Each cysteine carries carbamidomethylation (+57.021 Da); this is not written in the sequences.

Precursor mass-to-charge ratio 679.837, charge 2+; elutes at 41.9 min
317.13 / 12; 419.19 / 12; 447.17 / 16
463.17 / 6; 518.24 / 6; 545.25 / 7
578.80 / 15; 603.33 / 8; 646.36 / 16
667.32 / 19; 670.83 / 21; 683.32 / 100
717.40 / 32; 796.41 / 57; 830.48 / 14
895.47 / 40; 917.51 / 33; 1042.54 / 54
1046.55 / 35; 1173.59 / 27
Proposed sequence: QGMFVIP(+15.99)FM(+15.99)TR
Confidence: 0.70
Neutral mass: 1357.659 Da
Labelled peaks:
317.13 / 12 b3+; 419.19 / 12 none; 447.17 / 16 b4-NH3+
463.17 / 6 none; 518.24 / 6 none; 545.25 / 7 b5-H2O+
578.80 / 15 none; 603.33 / 8 none; 646.36 / 16 none
667.32 / 19 none; 670.83 / 21 precursor-H2O++; 683.32 / 100 y5+
717.40 / 32 none; 796.41 / 57 y6+; 830.48 / 14 none
895.47 / 40 y7+; 917.51 / 33 none; 1042.54 / 54 y8+
1046.55 / 35 none; 1173.59 / 27 y9+

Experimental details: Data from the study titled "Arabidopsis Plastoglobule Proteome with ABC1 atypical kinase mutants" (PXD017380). The sample was obtained from Arabidopsis thaliana. Sample details: strain: Col-0; time: 2.5 weeks growth; medium: soil, 16 hour photoperiod. Protein digestion was performed with trypsin. Instrument = Q Exactive.